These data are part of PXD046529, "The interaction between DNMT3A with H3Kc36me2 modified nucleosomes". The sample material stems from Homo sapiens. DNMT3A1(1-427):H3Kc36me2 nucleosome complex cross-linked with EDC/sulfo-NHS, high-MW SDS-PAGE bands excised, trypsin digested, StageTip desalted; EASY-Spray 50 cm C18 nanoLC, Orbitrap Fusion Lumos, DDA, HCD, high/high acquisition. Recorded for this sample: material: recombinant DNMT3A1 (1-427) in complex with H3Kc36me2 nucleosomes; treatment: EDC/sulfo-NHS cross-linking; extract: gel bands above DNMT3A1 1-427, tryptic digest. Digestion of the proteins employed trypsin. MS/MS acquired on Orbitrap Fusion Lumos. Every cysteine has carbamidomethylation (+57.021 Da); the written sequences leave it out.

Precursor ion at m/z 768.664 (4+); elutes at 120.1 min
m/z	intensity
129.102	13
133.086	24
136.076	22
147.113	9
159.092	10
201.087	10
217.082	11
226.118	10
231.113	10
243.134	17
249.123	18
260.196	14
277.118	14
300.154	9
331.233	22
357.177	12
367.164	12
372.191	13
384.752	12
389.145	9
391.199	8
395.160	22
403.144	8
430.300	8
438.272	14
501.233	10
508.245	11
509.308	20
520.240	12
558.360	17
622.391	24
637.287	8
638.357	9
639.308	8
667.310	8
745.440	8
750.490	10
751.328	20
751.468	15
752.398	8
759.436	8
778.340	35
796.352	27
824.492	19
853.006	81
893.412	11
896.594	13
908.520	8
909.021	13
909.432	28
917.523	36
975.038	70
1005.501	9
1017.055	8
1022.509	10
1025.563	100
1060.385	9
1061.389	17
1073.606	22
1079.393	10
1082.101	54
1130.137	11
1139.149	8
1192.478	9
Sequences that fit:
1. EFLENYLLTDEGLE(-h2o)AVNKDKPLGAVALK (45%)
2. EFLENYLLTDEGLEAVNKD(-h2o)KPLGAVALK (40%)
3. none of these (15%)
Positional isomers that this scan does not fully resolve.
Protein: Maltose/maltodextrin-binding periplasmic protein (malE, P0AEX9); Location: 304-331; Precursor neutral mass: 3070.627 Da
Matched peaks, assuming the first:
  1025.563 y20(2+)
  853.006 y17(2+)
  975.038 y19(2+)
  1082.101 y21(2+)
  917.523 y18(2+)
  778.340 b6-18
  909.432 b7
  796.352 b6
  331.233 y3
  136.076 immonium Y
  509.308 PLGAVA internal
  824.492 y16(2+)
  249.123 a2
  243.134 LE internal
  558.360 y6
  751.468 y8-17
  260.196 y2
  277.118 b2
  438.272 PLGAV internal
  896.594 y9
  372.191 b3-18
  909.021 y18-18(2+) 13C
  129.102 y1-18
  384.752 y8(2+)
  357.177 LEN internal
  520.240 LENY internal
  217.082 TD internal
  1130.137 y22-17(2+)
  1022.509 b8
  501.233 b4-18
  300.154 EGL internal
  147.113 y1
  1017.055 y20-17(2+)
  908.520 y18-18(2+)
  403.144 TDEG internal
  391.199 NYL internal
  759.436 y22(3+)
  430.300 y4